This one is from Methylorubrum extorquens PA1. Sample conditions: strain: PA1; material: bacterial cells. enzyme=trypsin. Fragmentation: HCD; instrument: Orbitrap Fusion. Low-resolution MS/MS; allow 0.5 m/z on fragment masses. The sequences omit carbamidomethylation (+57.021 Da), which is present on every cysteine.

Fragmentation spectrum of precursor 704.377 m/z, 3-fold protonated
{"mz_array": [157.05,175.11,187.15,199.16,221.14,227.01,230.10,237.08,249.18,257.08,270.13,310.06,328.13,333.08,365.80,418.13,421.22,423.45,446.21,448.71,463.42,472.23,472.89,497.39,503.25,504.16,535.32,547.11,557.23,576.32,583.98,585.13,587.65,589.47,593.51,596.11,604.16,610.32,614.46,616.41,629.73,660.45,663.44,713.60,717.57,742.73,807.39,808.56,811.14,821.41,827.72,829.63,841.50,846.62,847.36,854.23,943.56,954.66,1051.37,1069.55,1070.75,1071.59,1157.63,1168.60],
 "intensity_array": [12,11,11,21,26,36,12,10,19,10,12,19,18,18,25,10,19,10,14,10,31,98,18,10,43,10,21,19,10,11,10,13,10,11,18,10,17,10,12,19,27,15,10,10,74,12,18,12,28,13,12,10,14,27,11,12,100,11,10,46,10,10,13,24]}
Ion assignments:
  175.11 y1
  333.08 y3
  446.21 y4
  503.25 y5
  616.41 y6
  717.57 y7
  846.62 y8
  943.56 y9
  472.23 y9 2+
  1157.63 y11
  249.18 b2
  614.46 b5
  841.50 b7
  421.22 b7 2+
  954.66 b8
  1069.55 b9
  535.32 b9 2+
  1168.60 b10
  585.13 b10 2+
  463.42 y9-H2O 2+
  221.14 a2
  504.16 y5 iso1
Rank 1: TFIDHVQIDVPETLGLGTR
P(correct): 99%
Modifications: none; Chemical formula: C94H151N25O30; Cleavages seen: 13 of 18; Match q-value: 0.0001; From protein: Glucose-6-phosphate 1-dehydrogenase (zwf, A0AAX3WJQ7); Organism: Methylorubrum extorquens; Precursor neutral mass: 2110.109 Da; Order not fixed by the main ion series: T1-F2, I3-H5, V6-Q7, G17-T18